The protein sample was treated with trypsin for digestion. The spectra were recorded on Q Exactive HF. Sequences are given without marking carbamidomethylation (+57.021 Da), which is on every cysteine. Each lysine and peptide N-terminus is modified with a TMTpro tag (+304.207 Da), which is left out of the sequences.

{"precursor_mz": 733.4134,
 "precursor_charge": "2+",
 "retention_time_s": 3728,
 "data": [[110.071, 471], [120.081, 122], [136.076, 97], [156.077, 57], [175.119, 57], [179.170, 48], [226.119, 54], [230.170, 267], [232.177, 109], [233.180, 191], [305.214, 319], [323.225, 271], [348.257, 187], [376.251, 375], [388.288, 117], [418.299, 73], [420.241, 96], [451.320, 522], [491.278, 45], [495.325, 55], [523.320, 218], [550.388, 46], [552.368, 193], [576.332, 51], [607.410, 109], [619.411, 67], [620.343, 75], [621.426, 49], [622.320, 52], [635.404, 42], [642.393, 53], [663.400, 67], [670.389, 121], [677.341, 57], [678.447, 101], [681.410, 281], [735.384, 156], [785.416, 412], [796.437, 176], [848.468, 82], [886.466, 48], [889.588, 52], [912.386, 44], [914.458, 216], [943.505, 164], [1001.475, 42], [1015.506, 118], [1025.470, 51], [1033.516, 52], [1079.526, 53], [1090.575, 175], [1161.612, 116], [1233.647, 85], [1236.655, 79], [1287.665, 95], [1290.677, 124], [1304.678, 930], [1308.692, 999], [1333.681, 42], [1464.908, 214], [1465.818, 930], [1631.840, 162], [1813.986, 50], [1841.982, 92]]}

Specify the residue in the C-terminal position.
K = lysine.

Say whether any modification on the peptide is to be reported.
No.

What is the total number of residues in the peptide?
7 residues in total.

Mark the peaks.
120.081: F immonium, 305.214: intact tag, 348.257: a1, 376.251: b1, 451.320: y1, 495.325: a2, 523.320: b2, 552.368: y2, 642.393: a3, 663.400: y3-H2O, 670.389: b3, 681.410: y3, 785.416: b4, 796.437: y4, 886.466: a5, 914.458: b5, 943.505: y5, 1015.506: b6, 1090.575: y6, 1465.818: precursor

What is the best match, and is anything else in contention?
AFFDETK [almost certain, 99%]

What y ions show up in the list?
y1, y2, y3, y4, y5 and y6.

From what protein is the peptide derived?
Integrin subunit alpha D (Itgam, A0A0G2K4L8), residues 690 to 696; it is shared, with other genes numbering 1.